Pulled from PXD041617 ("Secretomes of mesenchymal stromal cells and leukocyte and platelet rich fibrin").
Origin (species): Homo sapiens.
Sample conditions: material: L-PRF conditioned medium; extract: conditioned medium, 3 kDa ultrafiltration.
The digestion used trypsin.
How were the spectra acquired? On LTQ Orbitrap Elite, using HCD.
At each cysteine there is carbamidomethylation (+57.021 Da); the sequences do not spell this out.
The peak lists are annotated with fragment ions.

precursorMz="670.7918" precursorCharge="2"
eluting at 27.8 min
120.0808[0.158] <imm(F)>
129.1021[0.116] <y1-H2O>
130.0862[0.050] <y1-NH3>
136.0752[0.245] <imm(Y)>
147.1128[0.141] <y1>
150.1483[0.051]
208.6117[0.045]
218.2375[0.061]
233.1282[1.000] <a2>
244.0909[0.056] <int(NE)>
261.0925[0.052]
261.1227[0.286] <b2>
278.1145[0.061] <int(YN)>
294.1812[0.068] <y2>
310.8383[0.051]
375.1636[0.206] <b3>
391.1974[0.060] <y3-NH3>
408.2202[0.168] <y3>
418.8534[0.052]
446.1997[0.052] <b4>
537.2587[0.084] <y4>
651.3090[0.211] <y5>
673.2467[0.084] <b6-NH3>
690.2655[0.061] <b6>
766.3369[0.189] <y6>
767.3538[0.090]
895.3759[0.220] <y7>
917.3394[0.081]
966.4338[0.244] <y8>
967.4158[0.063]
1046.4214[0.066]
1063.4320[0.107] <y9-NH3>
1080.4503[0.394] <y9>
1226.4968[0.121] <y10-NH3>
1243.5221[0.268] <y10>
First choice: PYNAEDNENFK (confident)
Mods: none | Molecular formula: C58H81N15O22 | Precursor mass error: +0.7 ppm | Matched intensity: 88% | From protein: CXXC motif containing zinc binding protein (CZIB, Q9NWV4) | Taxon: Homo sapiens | Precursor neutral mass: 1339.569 Da | Residues whose order the peaks leave open: none